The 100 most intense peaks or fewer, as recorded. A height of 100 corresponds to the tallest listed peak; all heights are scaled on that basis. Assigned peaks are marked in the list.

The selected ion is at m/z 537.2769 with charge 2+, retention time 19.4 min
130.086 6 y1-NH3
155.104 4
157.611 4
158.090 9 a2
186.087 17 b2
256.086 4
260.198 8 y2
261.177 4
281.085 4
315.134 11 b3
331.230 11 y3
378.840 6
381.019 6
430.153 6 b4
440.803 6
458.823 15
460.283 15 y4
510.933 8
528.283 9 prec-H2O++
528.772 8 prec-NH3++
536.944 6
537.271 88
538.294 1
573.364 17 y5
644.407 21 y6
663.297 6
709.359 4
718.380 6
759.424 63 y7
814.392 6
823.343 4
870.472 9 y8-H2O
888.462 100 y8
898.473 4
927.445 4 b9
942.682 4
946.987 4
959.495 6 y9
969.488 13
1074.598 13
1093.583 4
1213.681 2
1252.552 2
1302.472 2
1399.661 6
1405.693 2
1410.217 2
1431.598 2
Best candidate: NAEDAIEALK (prob. 99%)
PTMs: none
Molecular formula: C45H76N12O18
Bonds covered: 9 of 9
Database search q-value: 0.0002

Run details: Sampled organism(s): Dicentrarchus labrax. The study tests how high pressure processing (600 MPa, 25 °C, 5 min) affects the quality and shelf life of European sea bass fillets stored at 2 °C, compared with unprocessed control fillets. Label-free SWATH-MS proteomics was run on pooled myofibrillar and sarcoplasmic protein extracts from control and processed fillets after short-term and long-term storage. Sample conditions: run type: pooled QC. Digest: trypsin. The measurements were made on TripleTOF 5600.